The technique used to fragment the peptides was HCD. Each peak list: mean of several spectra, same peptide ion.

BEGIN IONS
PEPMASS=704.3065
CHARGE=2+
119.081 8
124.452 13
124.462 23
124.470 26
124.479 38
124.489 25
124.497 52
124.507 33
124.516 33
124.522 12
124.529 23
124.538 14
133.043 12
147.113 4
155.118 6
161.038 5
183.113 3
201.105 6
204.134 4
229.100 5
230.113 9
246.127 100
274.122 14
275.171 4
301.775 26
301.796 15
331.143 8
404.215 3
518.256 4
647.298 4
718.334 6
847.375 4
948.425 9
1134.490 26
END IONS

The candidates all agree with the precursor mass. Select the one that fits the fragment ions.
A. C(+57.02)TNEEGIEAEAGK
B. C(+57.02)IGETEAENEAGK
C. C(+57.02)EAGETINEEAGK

B, i.e. C(+57.02)IGETEAENEAGK.

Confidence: firm
Annotated peaks:
133.043 → a1
147.113 → y1
204.134 → y2
246.127 → a2
274.122 → b2
275.171 → y3
331.143 → b3
404.215 → y4
518.256 → y5
647.298 → y6
718.334 → y7
847.375 → y8
948.425 → y9
1134.490 → y11